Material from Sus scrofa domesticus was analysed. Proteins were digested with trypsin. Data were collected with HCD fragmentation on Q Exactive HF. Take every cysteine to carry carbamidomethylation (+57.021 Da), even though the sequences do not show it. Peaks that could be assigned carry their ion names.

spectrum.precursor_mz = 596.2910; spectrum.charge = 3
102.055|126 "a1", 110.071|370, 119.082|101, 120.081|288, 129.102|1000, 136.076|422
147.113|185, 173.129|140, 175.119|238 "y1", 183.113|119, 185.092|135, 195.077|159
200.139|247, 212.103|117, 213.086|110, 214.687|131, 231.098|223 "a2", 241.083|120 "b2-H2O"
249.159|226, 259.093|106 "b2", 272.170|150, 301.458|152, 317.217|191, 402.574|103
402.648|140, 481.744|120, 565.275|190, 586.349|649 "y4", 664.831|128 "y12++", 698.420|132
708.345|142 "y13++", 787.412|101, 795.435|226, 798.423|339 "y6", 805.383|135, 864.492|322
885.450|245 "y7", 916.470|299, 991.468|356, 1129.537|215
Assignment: EELSAGDSLSPDPWKR
Match probability: 0.90
Other contenders: -
Precursor mass error: -1.2 ppm
Bonds covered: 7 of 15
Measured neutral mass: 1785.851 Da